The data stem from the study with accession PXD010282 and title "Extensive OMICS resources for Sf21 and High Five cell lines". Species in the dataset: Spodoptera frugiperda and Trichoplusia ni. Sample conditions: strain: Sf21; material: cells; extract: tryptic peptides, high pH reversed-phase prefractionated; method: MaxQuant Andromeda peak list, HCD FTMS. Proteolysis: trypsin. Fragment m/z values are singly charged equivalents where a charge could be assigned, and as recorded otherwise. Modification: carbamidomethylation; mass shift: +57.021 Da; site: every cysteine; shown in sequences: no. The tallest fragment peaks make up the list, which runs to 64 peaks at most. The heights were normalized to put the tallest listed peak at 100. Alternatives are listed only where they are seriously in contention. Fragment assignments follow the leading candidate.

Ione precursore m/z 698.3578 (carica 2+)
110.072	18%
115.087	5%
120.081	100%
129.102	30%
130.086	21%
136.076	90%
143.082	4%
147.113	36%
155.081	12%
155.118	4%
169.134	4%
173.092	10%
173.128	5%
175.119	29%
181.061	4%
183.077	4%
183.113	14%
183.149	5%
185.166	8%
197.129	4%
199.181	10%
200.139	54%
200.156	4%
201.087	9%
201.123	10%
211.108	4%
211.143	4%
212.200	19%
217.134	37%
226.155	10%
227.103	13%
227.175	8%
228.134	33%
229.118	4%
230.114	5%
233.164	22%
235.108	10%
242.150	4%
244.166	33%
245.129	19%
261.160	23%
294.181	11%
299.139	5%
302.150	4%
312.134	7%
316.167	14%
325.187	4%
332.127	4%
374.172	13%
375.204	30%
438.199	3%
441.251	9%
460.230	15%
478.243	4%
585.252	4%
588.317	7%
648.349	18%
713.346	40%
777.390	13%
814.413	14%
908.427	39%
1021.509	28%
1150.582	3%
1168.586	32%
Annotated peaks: y1+ at 175.12 | y3+ at 478.24 | y5+ at 648.35 | y6+ at 777.39 | y7+ at 908.43 | y8+ at 1021.51 | y9+ at 1168.59 | b2+ at 228.13 | b3+ at 375.20 | y3-H2O+ at 460.23 | y5-NH3++ at 316.17 | y9-H2O+ at 1150.58 | b2-NH3+ at 211.11 | a2+ at 200.14 | int MEA at 332.13 | int IME at 374.17 | immonium F at 120.08
What it could be:
1. NLFIMEAVW(+15.99)TR - 75%